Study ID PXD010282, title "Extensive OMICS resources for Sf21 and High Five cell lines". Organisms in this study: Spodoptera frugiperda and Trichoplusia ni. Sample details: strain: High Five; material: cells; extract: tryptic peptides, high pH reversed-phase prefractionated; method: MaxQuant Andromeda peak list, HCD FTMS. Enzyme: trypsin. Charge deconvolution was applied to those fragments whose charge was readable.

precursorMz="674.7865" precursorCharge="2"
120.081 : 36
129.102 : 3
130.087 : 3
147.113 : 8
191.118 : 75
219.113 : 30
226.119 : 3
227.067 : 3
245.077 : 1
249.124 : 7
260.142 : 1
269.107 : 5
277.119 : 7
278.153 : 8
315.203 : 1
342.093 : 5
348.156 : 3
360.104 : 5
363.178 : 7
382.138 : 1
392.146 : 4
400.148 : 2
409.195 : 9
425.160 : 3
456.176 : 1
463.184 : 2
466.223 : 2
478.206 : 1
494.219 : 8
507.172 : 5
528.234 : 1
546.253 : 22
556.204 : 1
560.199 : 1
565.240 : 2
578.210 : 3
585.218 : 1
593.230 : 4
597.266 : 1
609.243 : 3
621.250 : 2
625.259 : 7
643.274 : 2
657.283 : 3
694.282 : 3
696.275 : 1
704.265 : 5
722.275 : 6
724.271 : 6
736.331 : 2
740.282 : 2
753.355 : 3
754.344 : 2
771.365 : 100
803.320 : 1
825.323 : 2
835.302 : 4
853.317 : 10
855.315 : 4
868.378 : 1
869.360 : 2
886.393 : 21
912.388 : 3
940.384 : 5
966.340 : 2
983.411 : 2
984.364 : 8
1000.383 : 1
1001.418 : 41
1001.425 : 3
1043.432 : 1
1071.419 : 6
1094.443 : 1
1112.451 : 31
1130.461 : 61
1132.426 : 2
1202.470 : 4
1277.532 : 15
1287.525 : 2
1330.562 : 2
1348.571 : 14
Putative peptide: AFEDDPQHMMK
Assignment confidence: firm
Next best: none in contention
Chemical formula: C57H85N15O19S2
Monoisotopic mass: 1347.5588 Da
Matched intensity: 86%
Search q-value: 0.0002
Species: Trichoplusia ni
Fragment matches: F immonium (120.081); y1-H2O (129.102); y1-NH3 (130.087); y1 (147.113); a2 (191.118); b2 (219.113); int PQ (226.119); int ED-H2O (227.067); int ED (245.077); int FE-CO (249.124); y2-H2O (260.142); int HM (269.107); int FE (277.119); y2 (278.153); int EDD-H2O (342.093); b3 (348.156); int EDD (360.104); int PQH (363.178); int FED (392.146); int HMM (400.148); y3 (409.195); int DDPQ (456.176); b4 (463.184); int DPQH (478.206); int PQHM (494.219); int FEDD (507.172); y4 (546.253); b5-H2O (560.199); b5 (578.210); int PQHMM (625.259); y5-NH3 (657.283); y6-NH3 (754.344); y6 (771.365); b7 (803.320); y7-H2O (868.378); y7-NH3 (869.360); y7 (886.393); a8 (912.388); b8 (940.384); y8-H2O (983.411); y8 (1001.418); a9 (1043.432); b9 (1071.419); y9-H2O (1112.451); y9 (1130.461); b10 (1202.470); y10 (1277.532); precursor (1348.571)